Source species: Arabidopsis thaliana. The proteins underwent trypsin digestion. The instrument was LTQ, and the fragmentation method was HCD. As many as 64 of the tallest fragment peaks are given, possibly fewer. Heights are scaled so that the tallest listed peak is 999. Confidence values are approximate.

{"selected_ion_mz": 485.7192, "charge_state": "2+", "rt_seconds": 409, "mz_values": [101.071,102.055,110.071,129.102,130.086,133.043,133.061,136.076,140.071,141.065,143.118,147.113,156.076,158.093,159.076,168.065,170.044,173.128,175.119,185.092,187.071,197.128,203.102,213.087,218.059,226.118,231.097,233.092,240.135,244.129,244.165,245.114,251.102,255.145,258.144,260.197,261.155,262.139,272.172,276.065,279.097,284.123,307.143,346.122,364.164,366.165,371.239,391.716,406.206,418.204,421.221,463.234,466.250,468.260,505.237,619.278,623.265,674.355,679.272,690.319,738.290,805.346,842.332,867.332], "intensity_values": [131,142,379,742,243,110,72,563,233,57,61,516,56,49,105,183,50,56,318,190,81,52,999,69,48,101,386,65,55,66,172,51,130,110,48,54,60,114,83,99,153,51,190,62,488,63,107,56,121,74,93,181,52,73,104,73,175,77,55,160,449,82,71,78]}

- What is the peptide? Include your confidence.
  KYNMGDDK
P(correct): 98%

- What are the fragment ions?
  {"129.102": "y1-H2O", "130.086": "y1-NH3", "136.076": "imm. Y", "147.113": "y1", "244.129": "y2-H2O", "245.114": "y2-NH3", "262.139": "y2", "406.206": "b3", "679.272": "y6", "842.332": "y7"}
Apparently also in the isolation window: TEDC[Carbamidomethyl]VGC[Carbamidomethyl]K (2+), giving b2 231.097, y2 307.143, b3 346.122, y3 364.164, y4 463.234, y5 623.265, y6 738.290, y7 867.332